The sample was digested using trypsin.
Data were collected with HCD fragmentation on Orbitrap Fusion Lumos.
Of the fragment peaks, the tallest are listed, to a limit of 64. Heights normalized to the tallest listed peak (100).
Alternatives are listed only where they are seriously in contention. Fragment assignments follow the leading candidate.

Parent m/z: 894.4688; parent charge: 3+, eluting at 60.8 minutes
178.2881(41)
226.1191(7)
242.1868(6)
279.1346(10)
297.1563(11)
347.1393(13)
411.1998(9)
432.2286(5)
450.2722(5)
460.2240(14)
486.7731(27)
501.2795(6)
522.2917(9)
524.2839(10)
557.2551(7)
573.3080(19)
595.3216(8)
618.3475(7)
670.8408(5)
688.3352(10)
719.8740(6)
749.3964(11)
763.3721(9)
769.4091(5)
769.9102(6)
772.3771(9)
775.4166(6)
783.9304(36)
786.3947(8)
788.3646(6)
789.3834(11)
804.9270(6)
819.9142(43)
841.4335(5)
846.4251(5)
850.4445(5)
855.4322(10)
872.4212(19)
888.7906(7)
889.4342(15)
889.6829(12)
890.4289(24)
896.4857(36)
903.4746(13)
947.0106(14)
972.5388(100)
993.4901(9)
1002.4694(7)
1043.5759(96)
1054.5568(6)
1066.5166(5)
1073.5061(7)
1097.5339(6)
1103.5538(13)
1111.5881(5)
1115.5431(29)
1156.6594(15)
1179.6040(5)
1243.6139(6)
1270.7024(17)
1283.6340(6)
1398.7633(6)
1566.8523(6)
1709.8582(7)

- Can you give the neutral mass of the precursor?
  The m/z less the proton mass (1.00728), all multiplied by 3, is 2680.385 Da.

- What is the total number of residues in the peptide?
  26 residues long.

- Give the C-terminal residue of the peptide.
  Lysine, i.e. K.

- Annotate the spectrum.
  226.1191 (internal-PQ), 297.1563 (internal-QPA), 347.1393 (b3), 411.1998 (internal-PAQN), 432.2286 (a4), 460.2240 (b4), 486.7731 (y10^2), 522.2917 (y11^2), 524.2839 (internal-PAQNI), 573.3080 (b5), 595.3216 (internal-PAQNIA), 618.3475 (y6), 688.3352 (b6), 775.4166 (y16-17^2), 783.9304 (y16^2), 789.3834 (b7), 872.4212 (b8-18), 888.7906 (p-17^3), 890.4289 (b8), 896.4857 (y18^2), 947.0106 (y19^2), 972.5388 (y10), 1043.5759 (y11), 1097.5339 (b10-18), 1111.5881 (y22^2), 1115.5431 (b10), 1156.6594 (y12), 1270.7024 (y13), 1283.6340 (b12), 1398.7633 (y14), 1566.8523 (y16), 1709.8582 (b16)

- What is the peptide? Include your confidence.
  - M[Oxidation]AQILDTTPQPAQNIAPSAVIDATAK (prob. 99%)

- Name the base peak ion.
  The m/z 972.5388 peak is y10, meaning the last 10 residues (PSAVIDATAK), charge 1+.

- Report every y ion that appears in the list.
  y6, y10, y11, y12, y13, y14, y16, y18, y19 and y22.